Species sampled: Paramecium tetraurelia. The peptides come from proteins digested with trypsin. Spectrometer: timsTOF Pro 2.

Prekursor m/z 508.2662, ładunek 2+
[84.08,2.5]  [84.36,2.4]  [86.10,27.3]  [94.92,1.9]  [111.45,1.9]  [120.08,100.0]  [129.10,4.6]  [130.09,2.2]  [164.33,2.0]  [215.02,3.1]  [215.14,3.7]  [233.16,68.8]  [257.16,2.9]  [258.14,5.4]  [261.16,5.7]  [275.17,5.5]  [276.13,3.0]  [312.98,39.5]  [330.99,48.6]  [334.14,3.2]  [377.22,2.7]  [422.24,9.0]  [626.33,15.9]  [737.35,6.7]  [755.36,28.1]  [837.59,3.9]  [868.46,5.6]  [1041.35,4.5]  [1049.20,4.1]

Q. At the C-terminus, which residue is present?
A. Lysine [K].

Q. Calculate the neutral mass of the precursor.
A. (m/z − 1.00728) × 2 = 1014.518 Da.

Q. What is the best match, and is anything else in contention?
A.
1) FLEGFFQK 0.99

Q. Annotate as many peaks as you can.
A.
Imm-F: 120.08
a_2: 233.16
y_6: 755.36
Imm-L/I: 86.10
y_5: 626.33
y_3: 422.24
y_6-18: 737.35
b_2: 261.16
y_7: 868.46
y_2: 275.17
y_2-17: 258.14
y_1-18: 129.10
int EGF: 334.14
int FQ: 276.13
y_2-18: 257.16
Imm-K-17: 84.08
y_1-17: 130.09

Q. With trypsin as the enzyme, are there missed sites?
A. None present.

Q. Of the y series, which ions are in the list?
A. y2, y3, y5, y6 and y7.